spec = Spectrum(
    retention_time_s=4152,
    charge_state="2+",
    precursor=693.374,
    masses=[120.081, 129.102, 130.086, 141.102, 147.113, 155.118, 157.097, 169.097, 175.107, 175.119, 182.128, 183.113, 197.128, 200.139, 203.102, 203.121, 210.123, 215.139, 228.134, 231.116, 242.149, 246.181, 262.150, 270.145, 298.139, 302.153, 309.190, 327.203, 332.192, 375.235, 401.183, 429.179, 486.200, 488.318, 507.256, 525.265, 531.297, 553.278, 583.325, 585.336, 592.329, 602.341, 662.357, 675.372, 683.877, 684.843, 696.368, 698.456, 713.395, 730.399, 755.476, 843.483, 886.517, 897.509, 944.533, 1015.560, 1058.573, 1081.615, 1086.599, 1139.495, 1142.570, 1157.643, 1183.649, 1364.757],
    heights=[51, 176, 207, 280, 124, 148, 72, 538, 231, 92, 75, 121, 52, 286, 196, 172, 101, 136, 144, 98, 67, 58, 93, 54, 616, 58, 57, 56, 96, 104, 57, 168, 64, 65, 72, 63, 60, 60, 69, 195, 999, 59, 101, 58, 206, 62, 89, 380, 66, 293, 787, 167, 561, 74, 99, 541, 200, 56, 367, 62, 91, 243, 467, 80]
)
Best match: TTPAEMGPLLLSR
Confidence: very strong, 99%
PTMs: none | Elemental formula: C60H104N16O19S | Monoisotopic mass: 1384.7384 Da
Fragment annotation:
ion	m/z
y1	175.119
y2	262.150
y3	375.235
y4	488.318
y6	698.456
y7	755.476
y8	886.517
y9	1015.560
y10	1086.599
y11	1183.649
y11++	592.329
b2	203.102
y11-H2O++	583.325
a2	175.107
internal-PA-CO	141.102
internal-PA	169.097
internal-TPA	270.145
internal-PAE	298.139
internal-PAEM	429.179
internal-PAEMG	486.200

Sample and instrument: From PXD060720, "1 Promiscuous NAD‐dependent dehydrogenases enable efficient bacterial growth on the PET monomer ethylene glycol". Species of origin: Paracoccus denitrificans SD1. Sample conditions: material: cells. Digestion was done with trypsin. Instrument used: Orbitrap Exploris 480. Fragmentation used: HCD.